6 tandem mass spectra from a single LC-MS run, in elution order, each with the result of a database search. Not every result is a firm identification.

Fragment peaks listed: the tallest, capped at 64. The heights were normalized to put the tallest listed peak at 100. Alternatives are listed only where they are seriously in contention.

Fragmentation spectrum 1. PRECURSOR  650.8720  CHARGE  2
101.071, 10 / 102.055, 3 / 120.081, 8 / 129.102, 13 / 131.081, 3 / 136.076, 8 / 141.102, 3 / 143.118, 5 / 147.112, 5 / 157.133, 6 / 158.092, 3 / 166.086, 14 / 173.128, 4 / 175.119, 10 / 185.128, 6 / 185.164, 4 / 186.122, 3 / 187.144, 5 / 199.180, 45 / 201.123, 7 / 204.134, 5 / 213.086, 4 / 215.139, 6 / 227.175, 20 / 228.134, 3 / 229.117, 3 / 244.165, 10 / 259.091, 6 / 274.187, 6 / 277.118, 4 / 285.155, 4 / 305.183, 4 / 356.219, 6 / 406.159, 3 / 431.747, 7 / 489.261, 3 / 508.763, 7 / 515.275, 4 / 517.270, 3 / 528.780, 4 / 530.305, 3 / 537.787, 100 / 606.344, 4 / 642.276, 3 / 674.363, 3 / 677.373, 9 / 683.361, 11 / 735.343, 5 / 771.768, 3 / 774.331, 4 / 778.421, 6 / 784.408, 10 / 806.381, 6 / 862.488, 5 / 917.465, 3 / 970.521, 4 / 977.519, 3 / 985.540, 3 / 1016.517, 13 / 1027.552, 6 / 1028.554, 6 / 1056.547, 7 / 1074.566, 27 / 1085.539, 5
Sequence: LIPDK[+57.0215]ANLGFR
Reliability: likely
Fragment assignments: 175.119 [y1]; 677.373 [y6]; 862.488 [y7]; 431.747 [y7 2+]; 977.519 [y8]; 489.261 [y8 2+]; 1074.566 [y9]; 537.787 [y9 2+]; 227.175 [b2]; 158.092 [y1-NH3]; 1056.547 [y9-H2O]; 528.780 [y9-H2O 2+]; 199.180 [a2]; 213.086 [int(PD)]; 228.134 [int(NL)]; 285.155 [int(NLG)]; 120.081 [imm. F]

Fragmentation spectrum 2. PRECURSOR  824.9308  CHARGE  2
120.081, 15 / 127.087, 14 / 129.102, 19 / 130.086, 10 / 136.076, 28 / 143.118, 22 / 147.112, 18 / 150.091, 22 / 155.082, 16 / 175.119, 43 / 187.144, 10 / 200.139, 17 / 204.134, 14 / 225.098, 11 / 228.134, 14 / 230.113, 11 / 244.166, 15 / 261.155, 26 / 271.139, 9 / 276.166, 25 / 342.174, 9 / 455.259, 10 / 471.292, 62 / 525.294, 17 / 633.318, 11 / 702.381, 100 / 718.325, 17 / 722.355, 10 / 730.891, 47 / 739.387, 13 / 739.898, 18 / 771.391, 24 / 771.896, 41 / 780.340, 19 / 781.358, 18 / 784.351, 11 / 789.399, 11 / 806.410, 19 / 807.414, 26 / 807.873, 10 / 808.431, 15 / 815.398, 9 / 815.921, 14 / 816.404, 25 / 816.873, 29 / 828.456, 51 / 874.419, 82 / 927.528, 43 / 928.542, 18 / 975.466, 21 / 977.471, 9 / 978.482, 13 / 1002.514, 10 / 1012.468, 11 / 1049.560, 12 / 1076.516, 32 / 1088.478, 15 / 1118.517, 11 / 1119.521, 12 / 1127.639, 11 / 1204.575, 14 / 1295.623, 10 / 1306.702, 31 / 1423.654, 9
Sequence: STGP[+15.9949]YSLVTQQPLGGK
Reliability: possible
Fragment assignments: 147.112 [y1]; 204.134 [y2]; 261.155 [y3]; 471.292 [y5]; 828.456 [y8]; 927.528 [y9]; 1127.639 [y11]; 702.381 [y13 2+]; 730.891 [y14 2+]; 129.102 [y1-H2O]; 130.086 [y1-NH3]; 455.259 [y9-H2O 2+]; 815.921 [p-H2O 2+]; 228.134 [int(LGG)]; 136.076 [imm. Y]

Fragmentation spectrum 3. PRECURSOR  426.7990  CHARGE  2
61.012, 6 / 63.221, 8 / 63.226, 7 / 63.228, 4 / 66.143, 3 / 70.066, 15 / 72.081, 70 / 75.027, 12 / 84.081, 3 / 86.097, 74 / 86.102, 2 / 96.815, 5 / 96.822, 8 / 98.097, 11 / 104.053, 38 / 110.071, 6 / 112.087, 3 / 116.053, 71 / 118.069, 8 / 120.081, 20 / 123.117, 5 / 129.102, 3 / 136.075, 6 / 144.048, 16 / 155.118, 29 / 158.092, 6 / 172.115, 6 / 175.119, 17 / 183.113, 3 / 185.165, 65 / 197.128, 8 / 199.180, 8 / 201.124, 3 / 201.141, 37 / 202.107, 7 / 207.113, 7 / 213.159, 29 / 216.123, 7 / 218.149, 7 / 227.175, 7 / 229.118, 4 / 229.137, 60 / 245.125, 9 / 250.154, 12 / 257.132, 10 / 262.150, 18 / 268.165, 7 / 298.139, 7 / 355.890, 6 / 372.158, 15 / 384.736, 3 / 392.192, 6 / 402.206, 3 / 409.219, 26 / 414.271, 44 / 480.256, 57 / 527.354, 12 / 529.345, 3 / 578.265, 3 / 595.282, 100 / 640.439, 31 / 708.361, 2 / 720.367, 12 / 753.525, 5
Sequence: VLLLPVAK
Reliability: likely
Fragment assignments: 218.149 [y2]; 414.271 [y4]; 527.354 [y5]; 640.439 [y6]; 753.525 [y7]; 213.159 [b2]; 129.102 [y1-H2O]; 201.124 [y2-NH3]; 185.165 [a2]; 268.165 [int(PVA)]; 70.066 [imm. P]; 72.081 [imm. V]; 84.081 [imm. K-NH3]; 86.097 [imm. L/I]

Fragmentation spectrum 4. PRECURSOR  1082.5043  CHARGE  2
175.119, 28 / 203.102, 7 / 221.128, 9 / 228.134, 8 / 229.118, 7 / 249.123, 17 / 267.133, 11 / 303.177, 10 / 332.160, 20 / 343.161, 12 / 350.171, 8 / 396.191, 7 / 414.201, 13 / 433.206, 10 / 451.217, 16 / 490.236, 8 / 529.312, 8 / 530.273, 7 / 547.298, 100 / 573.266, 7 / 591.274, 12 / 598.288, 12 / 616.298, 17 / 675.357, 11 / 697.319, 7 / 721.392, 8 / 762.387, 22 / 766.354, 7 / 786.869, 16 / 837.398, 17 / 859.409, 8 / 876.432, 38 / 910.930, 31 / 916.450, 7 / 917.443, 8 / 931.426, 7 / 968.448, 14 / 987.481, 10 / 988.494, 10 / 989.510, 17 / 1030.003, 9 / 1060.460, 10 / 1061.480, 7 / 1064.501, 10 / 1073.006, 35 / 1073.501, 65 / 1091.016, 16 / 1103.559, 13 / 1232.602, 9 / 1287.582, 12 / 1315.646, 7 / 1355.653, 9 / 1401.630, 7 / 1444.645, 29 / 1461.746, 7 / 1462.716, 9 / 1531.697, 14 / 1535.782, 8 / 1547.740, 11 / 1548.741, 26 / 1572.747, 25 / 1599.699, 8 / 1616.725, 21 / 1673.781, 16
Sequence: no peptide assigned

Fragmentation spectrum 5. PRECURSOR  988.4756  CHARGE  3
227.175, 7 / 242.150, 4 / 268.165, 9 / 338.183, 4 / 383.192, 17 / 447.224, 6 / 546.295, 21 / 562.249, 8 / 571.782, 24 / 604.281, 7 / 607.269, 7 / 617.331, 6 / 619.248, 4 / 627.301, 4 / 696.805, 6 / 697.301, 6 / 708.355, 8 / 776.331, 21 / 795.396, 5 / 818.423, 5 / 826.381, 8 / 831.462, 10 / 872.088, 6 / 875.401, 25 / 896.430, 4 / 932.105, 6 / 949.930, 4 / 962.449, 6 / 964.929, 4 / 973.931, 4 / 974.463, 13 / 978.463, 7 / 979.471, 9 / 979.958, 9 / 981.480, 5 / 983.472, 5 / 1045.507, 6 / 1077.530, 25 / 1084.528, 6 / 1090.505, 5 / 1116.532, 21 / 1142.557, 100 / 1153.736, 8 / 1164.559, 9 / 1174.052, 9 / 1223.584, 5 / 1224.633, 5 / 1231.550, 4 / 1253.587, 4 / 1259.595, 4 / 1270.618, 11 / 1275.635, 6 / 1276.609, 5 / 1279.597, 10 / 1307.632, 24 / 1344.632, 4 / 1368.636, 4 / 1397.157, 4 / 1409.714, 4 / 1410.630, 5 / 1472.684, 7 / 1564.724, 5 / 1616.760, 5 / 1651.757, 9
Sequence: GIYP[+15.9949]AVDPLDSTSTM[+15.9949]LQPAVVGDEHYR
Reliability: possible
Fragment assignments: 338.183 [y2]; 604.281 [y4]; 776.331 [y6]; 875.401 [y7]; 974.463 [y8]; 1045.507 [y9]; 1142.557 [y10]; 571.782 [y10 2+]; 1270.618 [y11]; 1116.532 [y20 2+]; 1174.052 [y21 2+]; 1223.584 [y22 2+]; 1397.157 [y25 2+]; 447.224 [b4]; 617.331 [b6]; 1253.587 [y11-NH3]; 627.301 [y11-NH3 2+]; 1084.528 [y20-CH4SO 2+]; 242.150 [int(LQ)]; 268.165 [int(PAV)]; 383.192 [int(AVDP)]

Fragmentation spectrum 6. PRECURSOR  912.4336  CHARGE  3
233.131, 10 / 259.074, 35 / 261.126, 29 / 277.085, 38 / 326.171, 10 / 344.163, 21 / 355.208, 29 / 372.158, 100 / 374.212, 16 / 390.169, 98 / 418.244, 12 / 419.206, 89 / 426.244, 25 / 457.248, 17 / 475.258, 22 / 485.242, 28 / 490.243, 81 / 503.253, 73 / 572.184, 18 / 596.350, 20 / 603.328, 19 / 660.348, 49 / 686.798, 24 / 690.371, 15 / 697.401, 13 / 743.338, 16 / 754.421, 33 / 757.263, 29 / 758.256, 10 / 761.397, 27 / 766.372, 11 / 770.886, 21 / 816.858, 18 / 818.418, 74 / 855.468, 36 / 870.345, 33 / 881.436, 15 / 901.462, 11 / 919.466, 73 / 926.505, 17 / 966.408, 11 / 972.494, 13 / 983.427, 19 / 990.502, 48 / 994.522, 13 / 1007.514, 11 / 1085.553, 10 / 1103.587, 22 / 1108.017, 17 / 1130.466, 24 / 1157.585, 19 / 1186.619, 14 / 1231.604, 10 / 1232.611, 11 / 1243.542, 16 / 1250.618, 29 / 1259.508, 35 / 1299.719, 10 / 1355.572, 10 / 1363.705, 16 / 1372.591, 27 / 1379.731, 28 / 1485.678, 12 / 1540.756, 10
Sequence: EMLLPDDEDANIIM[+31.9898]LATGTGIAPM[+15.9949]R
Reliability: unlikely
Fragment assignments: 419.206 [y3]; 490.243 [y4]; 603.328 [y5]; 660.348 [y6]; 761.397 [y7]; 818.418 [y8]; 919.466 [y9]; 990.502 [y10]; 1103.587 [y11]; 355.208 [y3-CH4SO]; 426.244 [y4-CH4SO]; 596.350 [y6-CH4SO]; 697.401 [y7-CH4SO]; 754.421 [y8-CH4SO]; 855.468 [y9-CH4SO]; 901.462 [y9-H2O]; 926.505 [y10-CH4SO]; 972.494 [y10-H2O]; 326.171 [int(LPD)]; 572.184 [int(PDDED)]

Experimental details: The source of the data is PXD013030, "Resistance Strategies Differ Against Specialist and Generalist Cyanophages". Sample conditions: organism: Synechococcus; treatment: cyanophage infection. The peptides result from digestion with trypsin. The fragmentation method was HCD, and the measurements were made on Q Exactive.